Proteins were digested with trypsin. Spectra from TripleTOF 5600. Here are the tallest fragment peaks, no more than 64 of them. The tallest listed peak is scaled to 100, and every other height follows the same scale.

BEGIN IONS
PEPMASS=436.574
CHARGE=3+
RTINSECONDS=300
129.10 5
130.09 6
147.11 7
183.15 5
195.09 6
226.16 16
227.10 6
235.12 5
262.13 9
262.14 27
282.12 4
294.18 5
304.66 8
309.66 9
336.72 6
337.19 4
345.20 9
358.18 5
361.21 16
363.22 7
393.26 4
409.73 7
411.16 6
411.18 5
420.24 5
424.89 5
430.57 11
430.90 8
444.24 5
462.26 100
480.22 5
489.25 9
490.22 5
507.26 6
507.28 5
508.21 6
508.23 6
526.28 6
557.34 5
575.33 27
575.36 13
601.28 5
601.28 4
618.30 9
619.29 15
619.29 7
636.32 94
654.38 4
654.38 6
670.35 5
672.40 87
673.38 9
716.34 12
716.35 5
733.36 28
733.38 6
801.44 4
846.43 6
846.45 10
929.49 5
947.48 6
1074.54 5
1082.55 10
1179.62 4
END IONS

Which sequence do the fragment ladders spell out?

Precursor record: m/z 436.574 | charge 3+ | neutral mass 1306.700 Da.

From the C-terminus, the y series, with water plus one proton (19.018) as its origin:
y1 147.11: +128.09 = K
y2 262.14: +115.03 = D
y3 361.21: +99.07 = V
y4 462.26: +101.05 = T
y5 575.33: +113.07 = L/I
y6 672.40: +97.07 = P
y7 801.44: +129.04 = E
y(n) 1082.55: +281.11 = a gap, left open
y(n) 1179.62: +97.07 = P
From the final y ion to the whole peptide (MH+): 128.09 = K

Start at 1.007 (a proton) and follow the b series from the N-terminus:
b2 226.16: +225.15 = maybe K + P; order not shown
b3 363.22: +137.06 = H
b4 420.24: +57.02 = G
b5 507.26: +87.02 = S
b6 636.32: +129.06 = E
b7 733.36: +97.04 = P
b8 846.45: +113.09 = L/I
b9 947.48: +101.03 = T
Mass difference, last b ion to MH+ minus H2O: 342.22 = a gap, left open

Answer: the peptide is KPHGSEPLTVDK, with calculated mass 1306.688 Da. The mass differences alone cannot distinguish L from I.

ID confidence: 99%
Assignments: 147.11 = y1; 262.14 = y2; 361.21 = y3; 462.26 = y4; 575.33 = y5; 672.40 = y6; 801.44 = y7; 1082.55 = y10; 1179.62 = y11; 226.16 = b2; 363.22 = b3; 420.24 = b4; 507.26 = b5; 636.32 = b6; 733.36 = b7; 846.45 = b8; 947.48 = b9; 129.10 = y1-H2O; 444.24 = y4-H2O; 557.34 = y5-H2O; 654.38 = y6-H2O; 345.20 = b3-H2O; 489.25 = b5-H2O; 618.30 = b6-H2O; 619.29 = b6-NH3; 309.66 = b6-H2O²⁺; 716.34 = b7-NH3; 358.18 = b7-H2O²⁺; 929.49 = b9-H2O; 430.57 = precursor-H2O³⁺; 430.90 = precursor-NH3³⁺; 195.09 = internal HG; 227.10 = internal EP; 235.12 = internal PH; 282.12 = internal HGS